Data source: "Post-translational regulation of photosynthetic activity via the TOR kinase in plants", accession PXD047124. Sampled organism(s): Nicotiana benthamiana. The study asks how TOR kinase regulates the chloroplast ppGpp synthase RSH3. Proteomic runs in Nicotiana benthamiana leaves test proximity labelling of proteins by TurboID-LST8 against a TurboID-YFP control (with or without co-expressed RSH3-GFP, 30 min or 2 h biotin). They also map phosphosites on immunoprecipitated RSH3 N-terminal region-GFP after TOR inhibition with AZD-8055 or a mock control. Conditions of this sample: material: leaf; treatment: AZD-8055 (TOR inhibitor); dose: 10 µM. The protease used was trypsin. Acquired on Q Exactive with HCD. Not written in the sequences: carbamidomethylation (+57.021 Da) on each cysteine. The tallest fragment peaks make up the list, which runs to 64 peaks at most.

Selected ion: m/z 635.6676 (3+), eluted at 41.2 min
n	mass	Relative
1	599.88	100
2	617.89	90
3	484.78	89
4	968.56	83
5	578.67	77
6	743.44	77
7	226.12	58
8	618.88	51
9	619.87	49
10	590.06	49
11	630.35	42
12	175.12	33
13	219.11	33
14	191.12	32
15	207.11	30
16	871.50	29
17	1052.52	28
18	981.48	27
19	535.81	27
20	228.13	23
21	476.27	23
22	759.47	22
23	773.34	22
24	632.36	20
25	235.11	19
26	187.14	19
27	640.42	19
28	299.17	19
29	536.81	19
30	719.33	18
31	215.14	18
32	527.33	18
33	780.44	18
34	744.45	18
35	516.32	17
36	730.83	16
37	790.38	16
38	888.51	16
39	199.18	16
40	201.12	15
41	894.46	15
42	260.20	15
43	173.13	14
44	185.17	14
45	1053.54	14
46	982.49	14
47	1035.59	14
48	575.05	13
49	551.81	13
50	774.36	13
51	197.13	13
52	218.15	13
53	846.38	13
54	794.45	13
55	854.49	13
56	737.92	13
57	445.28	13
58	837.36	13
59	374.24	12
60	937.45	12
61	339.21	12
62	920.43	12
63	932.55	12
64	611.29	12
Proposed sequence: YGENLAAAFPQLNAAGAVK [99%]
Elemental formula: C86H133N23O26
Calculated monoisotopic mass: 1903.9792 Da
Error: +0.9 ppm
Bond coverage: 9 of 18
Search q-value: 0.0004
Observed mass: 1903.981 Da
Order not fixed by the main ion series: Y1-A7, G16-K19
Fragment ions: internal GAV (228.13), internal NLA (299.17), internal PQL (339.21), y4 (374.24), y5 (445.28), y10-NH3++ (476.27), y10++ (484.78), y6 (516.32), y7 (630.35), b7 (719.33), y8 (743.44), b8-NH3 (773.34), b8 (790.38), y9-NH3 (854.49), y9 (871.50), b9-NH3 (920.43), b9 (937.45), y10 (968.56)